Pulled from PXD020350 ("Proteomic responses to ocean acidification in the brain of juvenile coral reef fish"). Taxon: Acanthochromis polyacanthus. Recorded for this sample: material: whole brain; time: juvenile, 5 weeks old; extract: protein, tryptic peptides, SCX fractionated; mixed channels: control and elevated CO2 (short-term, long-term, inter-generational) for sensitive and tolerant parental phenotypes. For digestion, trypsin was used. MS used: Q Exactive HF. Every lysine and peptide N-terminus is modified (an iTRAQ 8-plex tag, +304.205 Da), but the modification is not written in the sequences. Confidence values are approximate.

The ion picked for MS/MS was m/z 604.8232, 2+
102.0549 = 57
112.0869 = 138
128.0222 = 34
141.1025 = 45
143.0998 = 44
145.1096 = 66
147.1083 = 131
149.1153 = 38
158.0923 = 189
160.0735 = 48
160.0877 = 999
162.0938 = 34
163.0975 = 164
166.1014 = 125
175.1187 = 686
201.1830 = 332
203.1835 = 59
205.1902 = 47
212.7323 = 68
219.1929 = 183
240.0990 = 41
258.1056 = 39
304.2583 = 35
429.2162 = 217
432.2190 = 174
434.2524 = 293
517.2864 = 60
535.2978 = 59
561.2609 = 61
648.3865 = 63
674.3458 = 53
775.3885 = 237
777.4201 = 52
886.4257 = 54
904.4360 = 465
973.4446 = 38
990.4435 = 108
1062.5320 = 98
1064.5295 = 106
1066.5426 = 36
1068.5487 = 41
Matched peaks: 175.1187: y1+ +R, 432.2190: y3+ +QE, 561.2609: y4+ +E, 674.3458: y5+ +I, 775.3885: y6+ +T, 434.2524: b1+ +E, 535.2978: b2+ +T, 648.3865: b3+ +I, 777.4201: b4+ +E, 158.0923: y1-NH3+, 517.2864: b2-H2O+, 102.0549: immonium E, 112.0869: immonium R-NH3
Leading candidate: ETIEQER
Reliability: 99%
Modified residues: only the fixed ones | Chemical formula: C43[13C]7H85N14[15N]O19 | Theoretical neutral mass: 1207.6351 Da | Precursor mass error: -2.7 ppm | Bond coverage: 5 of 6 | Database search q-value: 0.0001 | Measured neutral mass: 1207.632 Da | Order not fixed by the main ion series: Q5-E6